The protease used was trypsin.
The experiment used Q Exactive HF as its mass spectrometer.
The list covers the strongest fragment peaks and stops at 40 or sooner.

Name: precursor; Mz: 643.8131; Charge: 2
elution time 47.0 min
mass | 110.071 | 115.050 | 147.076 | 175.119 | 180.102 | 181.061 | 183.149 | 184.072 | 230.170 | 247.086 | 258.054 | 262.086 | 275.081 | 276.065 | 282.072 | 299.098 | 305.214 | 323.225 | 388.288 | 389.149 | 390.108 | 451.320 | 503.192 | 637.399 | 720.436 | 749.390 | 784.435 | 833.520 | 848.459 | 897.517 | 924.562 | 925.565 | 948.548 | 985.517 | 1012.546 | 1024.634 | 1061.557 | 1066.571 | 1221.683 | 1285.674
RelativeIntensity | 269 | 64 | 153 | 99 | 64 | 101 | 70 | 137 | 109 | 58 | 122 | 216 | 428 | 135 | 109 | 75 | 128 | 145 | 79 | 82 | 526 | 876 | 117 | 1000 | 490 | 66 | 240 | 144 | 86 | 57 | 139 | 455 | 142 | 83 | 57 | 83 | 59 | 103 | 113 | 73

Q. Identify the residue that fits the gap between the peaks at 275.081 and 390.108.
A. The two peaks differ by 115.027; this matches aspartate (D), residue mass 115.027.

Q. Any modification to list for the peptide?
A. Yes, namely carbamidomethylation on C2, oxidation on M5 and a TMTpro tag on K7.

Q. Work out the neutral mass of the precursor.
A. 1285.612 Da, which is the difference m/z − 1.00728 multiplied by 2.

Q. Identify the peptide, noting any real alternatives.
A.
1. NC[Carbamidomethyl]DLM[Oxidation]WK[TMTpro]	0.99

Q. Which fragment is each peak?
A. [(451.320, "y1"), (637.399, "y2"), (784.435, "y3"), (897.517, "y4"), (1012.546, "y5"), (275.081, "b2"), (390.108, "b3"), (503.192, "b4"), (720.436, "y3-CH4SO"), (833.520, "y4-CH4SO"), (948.548, "y5-CH4SO"), (258.054, "b2-NH3"), (247.086, "a2"), (276.065, "internal C[Carbamidomethyl]D"), (389.149, "internal C[Carbamidomethyl]DL"), (305.214, "tag ion")]